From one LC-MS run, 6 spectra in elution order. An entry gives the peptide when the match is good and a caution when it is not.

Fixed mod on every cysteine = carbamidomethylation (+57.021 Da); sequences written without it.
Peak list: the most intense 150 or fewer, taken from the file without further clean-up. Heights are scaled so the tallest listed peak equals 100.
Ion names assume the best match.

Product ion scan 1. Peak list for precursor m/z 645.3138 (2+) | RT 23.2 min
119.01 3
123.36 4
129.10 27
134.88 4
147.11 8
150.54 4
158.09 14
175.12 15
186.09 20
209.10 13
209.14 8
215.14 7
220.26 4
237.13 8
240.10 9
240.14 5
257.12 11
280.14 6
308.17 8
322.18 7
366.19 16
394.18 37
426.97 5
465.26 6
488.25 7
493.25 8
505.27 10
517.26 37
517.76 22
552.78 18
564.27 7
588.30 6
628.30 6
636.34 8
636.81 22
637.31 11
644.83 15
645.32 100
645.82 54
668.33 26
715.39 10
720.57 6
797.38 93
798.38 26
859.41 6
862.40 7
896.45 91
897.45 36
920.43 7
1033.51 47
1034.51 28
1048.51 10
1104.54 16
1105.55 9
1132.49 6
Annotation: 175.12: y1 | 505.27: y5 | 668.33: y6 | 797.38: y7 | 896.45: y8 | 1033.51: y9 | 517.26: y9^2 | 1104.54: y10 | 552.78: y10^2 | 186.09: b2 | 257.12: b3 | 394.18: b4 | 493.25: b5 | 240.10: b3-NH3 | 158.09: a2 | 366.19: a4 | 465.26: a5 | 636.81: prec-NH3^2 | 209.10: internal AH | 209.14: internal HV-CO | 237.13: internal HV | 280.14: internal AAH | 308.17: internal AHV | 517.76: y9^2 isotope | 637.31: prec-NH3^2 isotope | 798.38: y7 isotope | 897.45: y8 isotope | 1034.51: y9 isotope | 1105.55: y10 isotope
Plausible peptides:
* NAAHVEYSTAAR (high)
Modified residues: none; Matched intensity: 67%; Bonds covered: 7 of 11; Protein match: Elongation factor Tu, mitochondrial (TUFM, P49411); Order taken from the database: N1-A2, S8-A11

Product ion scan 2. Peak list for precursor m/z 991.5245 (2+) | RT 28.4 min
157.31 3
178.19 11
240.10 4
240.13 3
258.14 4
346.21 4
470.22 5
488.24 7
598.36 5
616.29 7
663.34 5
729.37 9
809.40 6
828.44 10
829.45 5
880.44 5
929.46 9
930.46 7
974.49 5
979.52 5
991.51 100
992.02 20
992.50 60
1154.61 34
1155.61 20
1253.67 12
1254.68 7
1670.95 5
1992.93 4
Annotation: 346.21: y3 | 929.46: y8 | 1154.61: y10 | 1253.67: y11 | 488.24: b4 | 616.29: b5 | 729.37: b6 | 828.44: b7 | 258.14: y2-NH3 | 470.22: b4-H2O | 829.45: b7 isotope | 930.46: y8 isotope | 1155.61: y10 isotope
Plausible peptides:
* TEKEQIVPKPEEEVAQK (fairly high)
Modified residues: none; Matched intensity: 35%; Bonds covered: 6 of 16; Protein match: Large ribosomal subunit protein uL22 (RPL17, P18621); Order taken from the database: T1-E4, P8-K9, P10-V14, A15-K17

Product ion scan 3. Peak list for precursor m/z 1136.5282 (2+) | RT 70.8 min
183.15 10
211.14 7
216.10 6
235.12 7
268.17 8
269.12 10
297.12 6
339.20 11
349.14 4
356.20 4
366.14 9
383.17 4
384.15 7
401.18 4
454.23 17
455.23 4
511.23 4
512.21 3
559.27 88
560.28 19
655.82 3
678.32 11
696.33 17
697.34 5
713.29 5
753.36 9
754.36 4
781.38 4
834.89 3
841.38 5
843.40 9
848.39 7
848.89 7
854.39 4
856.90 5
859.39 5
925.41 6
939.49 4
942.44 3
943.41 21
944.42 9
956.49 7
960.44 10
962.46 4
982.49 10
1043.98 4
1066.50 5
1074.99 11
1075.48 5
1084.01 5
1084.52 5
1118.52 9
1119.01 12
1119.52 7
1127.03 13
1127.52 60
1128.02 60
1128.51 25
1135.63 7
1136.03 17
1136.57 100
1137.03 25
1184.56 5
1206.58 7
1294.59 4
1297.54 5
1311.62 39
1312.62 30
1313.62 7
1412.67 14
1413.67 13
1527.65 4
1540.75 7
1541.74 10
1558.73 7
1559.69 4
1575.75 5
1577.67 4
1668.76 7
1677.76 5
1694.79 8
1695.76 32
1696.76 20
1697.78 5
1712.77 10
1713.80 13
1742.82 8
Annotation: nothing assigned
Plausible peptides: no confident match

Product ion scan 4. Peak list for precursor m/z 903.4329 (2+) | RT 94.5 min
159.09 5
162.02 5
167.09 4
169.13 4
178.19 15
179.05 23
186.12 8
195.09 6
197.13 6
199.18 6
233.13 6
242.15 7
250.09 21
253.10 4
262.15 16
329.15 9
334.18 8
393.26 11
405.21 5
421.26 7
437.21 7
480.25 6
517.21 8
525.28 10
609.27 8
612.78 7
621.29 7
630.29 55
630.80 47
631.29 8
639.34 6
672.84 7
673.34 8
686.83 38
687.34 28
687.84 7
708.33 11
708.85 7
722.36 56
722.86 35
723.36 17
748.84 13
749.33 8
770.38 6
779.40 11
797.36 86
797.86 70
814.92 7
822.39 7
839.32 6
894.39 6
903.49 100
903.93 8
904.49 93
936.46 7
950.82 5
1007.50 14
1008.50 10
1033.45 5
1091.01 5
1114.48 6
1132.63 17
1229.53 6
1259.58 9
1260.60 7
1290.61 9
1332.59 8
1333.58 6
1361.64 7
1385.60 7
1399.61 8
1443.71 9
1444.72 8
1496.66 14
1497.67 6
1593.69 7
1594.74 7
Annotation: 179.05: y1 | 250.09: y2 | 421.26: b4 | 936.46: b8 | 1007.50: b9 | 1259.58: b11 | 630.29: b11^2 | 686.83: b12^2 | 1443.71: b13 | 722.36: b13^2 | 621.29: b11-H2O^2 | 199.18: a2 | 393.26: a4 | 437.21: internal AHDL | 159.09: imm W | 630.80: b11^2 isotope | 631.29: b11^2 2nd isotope | 687.34: b12^2 isotope | 687.84: b12^2 2nd isotope | 722.86: b13^2 isotope | 723.36: b13^2 2nd isotope | 1008.50: b9 isotope | 1260.60: b11 isotope | 1444.72: b13 isotope
Plausible peptides:
* LLGHWEEAAHDLALAC (high)
Modified residues: only the fixed ones; Matched intensity: 38%; Bonds covered: 8 of 15; Order taken from the database: L1-H4, W5-A8, H10-D11

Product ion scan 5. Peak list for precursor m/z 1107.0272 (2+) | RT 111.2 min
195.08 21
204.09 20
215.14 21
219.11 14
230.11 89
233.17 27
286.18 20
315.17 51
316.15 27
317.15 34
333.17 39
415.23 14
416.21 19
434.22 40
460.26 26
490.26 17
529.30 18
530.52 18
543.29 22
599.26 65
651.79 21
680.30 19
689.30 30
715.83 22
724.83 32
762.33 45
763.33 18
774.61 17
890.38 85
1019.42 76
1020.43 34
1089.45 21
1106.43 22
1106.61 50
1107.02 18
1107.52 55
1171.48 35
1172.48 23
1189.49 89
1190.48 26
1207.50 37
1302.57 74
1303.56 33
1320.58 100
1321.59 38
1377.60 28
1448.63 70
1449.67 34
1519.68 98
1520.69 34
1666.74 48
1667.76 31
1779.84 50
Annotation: 333.17: y3 | 434.22: y4 | 599.26: b5 | 762.33: b6 | 890.38: b7 | 1019.42: b8 | 1207.50: b10 | 1320.58: b11 | 1377.60: b12 | 689.30: b12^2 | 1448.63: b13 | 724.83: b13^2 | 1519.68: b14 | 1666.74: b15 | 1779.84: b16 | 315.17: y3-H2O | 316.15: y3-NH3 | 416.21: y4-H2O | 529.30: y5-H2O | 1189.49: b10-H2O | 1190.48: b10-NH3 | 1302.57: b11-H2O | 651.79: b11-H2O^2 | 680.30: b12-H2O^2 | 715.83: b13-H2O^2 | 215.14: internal TI | 219.11: internal AF | 230.11: internal TQ | 317.15: internal TQS | 763.33: b6 isotope | 1020.43: b8 isotope | 1321.59: b11 isotope | 1520.69: b14 isotope
Plausible peptides:
* GQFHEYQESTIGAAFLTQSV (high)
Modified residues: none; Matched intensity: 74%; Bonds covered: 12 of 19; Protein match: Ras-related protein Rab-5B (RAB5B, P61020); Order taken from the database: G1-E5, S9-T10, Q18-V20

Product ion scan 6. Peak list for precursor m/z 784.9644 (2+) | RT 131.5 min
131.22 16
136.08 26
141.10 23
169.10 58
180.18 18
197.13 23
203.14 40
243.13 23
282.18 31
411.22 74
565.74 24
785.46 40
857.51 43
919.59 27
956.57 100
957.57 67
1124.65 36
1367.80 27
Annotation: 203.14: y2 | 857.51: b8 | 956.57: b9 | 1124.65: b11 | 282.18: internal PAL | 411.22: internal PALE | 957.57: b9 isotope
Plausible peptides:
* KISSIQSIVPALEIA (fairly high)
Modified residues: none; Matched intensity: 56%; Bonds covered: 4 of 14; Protein match: 60 kDa heat shock protein, mitochondrial (HSPD1, P10809); Order taken from the database: K1-I8, P10-A11, L12-E13, I14-A15

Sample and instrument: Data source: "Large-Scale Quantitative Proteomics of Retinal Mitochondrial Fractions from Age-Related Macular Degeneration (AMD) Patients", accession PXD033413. Source species: Homo sapiens. Conditions of this sample: material: retinal pigment epithelium, organelle-enriched fraction; clinical group: early AMD (Minnesota Grading System stage 2). Digestion protease: trypsin. Mass spectrometer: Orbitrap Fusion Lumos.